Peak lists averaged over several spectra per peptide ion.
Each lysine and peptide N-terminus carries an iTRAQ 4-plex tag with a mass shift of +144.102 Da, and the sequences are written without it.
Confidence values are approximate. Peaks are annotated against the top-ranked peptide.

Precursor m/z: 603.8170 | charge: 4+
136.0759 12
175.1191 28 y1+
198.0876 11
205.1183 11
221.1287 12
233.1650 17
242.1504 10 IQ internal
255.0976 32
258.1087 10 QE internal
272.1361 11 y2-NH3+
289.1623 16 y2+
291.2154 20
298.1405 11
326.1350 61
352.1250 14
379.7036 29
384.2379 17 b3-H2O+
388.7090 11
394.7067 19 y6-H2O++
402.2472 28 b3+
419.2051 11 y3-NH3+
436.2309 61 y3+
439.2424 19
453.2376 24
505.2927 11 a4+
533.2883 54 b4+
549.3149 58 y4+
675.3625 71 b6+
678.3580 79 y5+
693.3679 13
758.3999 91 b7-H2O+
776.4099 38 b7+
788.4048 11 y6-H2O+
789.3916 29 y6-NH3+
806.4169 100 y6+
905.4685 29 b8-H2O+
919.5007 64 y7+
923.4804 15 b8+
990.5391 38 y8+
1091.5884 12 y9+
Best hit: GLSMAATFIGNNTAIQEIFNR
ID confidence: 0.99
PTMs: only the fixed ones; Elemental formula: C103[13C]3H170N29[15N]O32S; Calculated mass: 2411.2389 Da; Explained intensity: 75%; Cleavages seen: 14 of 20; Order not shown by the fragments: G1-S3, I9-N12

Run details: The sample comes from Plasmodium falciparum. The spectra were recorded with HCD fragmentation.